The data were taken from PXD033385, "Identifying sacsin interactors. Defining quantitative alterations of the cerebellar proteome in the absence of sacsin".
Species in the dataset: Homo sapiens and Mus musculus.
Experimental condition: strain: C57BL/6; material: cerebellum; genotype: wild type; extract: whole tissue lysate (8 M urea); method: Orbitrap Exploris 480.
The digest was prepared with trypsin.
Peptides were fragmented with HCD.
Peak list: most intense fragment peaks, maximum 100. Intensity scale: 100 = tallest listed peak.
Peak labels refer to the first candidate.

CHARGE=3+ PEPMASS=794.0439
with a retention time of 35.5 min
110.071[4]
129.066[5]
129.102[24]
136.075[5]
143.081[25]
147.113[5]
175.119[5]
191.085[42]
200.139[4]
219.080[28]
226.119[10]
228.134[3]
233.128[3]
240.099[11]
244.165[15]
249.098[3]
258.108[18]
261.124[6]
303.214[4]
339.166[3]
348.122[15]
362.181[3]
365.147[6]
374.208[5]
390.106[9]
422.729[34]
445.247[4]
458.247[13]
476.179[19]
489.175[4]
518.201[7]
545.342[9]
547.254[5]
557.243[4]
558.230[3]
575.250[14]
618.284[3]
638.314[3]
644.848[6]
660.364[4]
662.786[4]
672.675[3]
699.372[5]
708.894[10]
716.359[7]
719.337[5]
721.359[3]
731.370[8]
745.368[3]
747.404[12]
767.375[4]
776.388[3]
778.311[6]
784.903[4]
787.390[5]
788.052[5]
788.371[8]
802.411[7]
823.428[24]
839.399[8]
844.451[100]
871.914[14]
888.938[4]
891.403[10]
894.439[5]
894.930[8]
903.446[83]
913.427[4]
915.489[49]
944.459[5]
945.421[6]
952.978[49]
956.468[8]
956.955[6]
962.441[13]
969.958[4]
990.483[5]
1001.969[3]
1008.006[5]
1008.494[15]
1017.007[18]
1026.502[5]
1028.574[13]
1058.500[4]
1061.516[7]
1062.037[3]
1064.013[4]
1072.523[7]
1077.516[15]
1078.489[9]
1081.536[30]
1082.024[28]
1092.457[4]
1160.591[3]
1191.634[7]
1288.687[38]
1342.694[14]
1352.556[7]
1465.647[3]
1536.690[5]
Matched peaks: y1 +K (147.113) | y2 +R (303.214) | y4 +LE (545.342) | y5 +D (660.364) | y6 +S (747.404) | y6²⁺ (374.208) | y7 +P (844.451) | y7²⁺ (422.729) | y8 +A (915.489) | y8²⁺ (458.247) | y9 +I (1028.574) | y10 +Y (1191.634) | y11 +P (1288.687) | y11²⁺ (644.848) | y12²⁺ +K (708.894) | y15²⁺ +GGD (823.428) | y16²⁺ +C(cam) (903.446) | y17²⁺ +V (952.978) | y18²⁺ +Q (1017.007) | y19²⁺ +E (1081.536) | y19³⁺ (721.359) | b2 +SM (219.080) | b3 +E (348.122) | b4 +Q (476.179) | b5 +V (575.250) | b10 (1092.457) | b12 +PY (1352.556) | b13 +I (1465.647) | b14 +A (1536.690) | y1-H2O (129.102) | y16-H2O²⁺ (894.439) | y16-NH3²⁺ (894.930) | y17-NH3²⁺ (944.459) | y18-H2O²⁺ (1008.006) | y18-NH3²⁺ (1008.494) | y19-H2O²⁺ (1072.523) | b5-H2O (557.243) | a2 (191.085) | a5 (547.254) | p-H2O³⁺ (788.052) | p-NH3³⁺ (788.371) | internal-QV-CO (200.139) | internal-QV (228.134) | internal-PY-CO (233.128) | internal-EQ-H2O (240.099) | internal-EQ (258.108) | internal-PY (261.124) | internal-C(cam)GGD (390.106) | internal-PYIA (445.247) | imm Y (136.075)
Best candidate: SMEQVC(cam)GGDKPYIAPSDLERK
Probability correct: 0.99
Other candidates: -
Calculated mass: 2379.1199 Da | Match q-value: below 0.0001 | Precursor neutral mass: 2379.110 Da